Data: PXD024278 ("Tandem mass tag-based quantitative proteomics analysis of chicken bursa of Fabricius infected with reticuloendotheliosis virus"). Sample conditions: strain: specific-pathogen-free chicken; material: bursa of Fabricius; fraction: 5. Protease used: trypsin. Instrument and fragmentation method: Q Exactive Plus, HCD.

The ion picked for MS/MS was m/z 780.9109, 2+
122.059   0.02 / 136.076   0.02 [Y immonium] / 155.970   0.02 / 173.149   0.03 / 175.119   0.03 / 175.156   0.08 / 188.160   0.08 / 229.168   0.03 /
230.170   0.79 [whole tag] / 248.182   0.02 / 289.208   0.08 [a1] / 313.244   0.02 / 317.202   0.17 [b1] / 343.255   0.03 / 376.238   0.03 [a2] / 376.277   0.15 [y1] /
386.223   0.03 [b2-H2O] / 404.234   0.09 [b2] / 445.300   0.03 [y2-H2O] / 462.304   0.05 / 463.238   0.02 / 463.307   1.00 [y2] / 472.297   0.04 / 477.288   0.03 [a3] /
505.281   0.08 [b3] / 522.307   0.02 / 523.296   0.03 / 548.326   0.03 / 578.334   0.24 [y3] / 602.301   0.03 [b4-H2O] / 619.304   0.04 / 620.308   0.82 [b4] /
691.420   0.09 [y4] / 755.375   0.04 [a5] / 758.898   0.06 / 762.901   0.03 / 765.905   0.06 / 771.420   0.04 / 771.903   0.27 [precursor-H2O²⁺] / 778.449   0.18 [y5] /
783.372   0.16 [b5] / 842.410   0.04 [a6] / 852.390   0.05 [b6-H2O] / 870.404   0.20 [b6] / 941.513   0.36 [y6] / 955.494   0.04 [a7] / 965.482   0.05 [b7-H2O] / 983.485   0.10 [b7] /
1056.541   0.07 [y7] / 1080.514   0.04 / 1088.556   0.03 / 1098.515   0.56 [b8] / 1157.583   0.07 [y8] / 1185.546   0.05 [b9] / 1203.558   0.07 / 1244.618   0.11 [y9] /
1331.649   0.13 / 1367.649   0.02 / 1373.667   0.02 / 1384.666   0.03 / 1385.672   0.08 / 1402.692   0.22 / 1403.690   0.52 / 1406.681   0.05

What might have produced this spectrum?
(tmt)-SSTDYSIDSK(tmt) (confidence 0.99)

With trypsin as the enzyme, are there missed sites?
There are none.

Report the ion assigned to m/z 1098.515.
The peak at m/z 1098.515 belongs to b8, i.e. the first 8 residues (SSTDYSID), charge 1+.

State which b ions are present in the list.
b1, b2, b3, b4, b5, b6, b7, b8 and b9.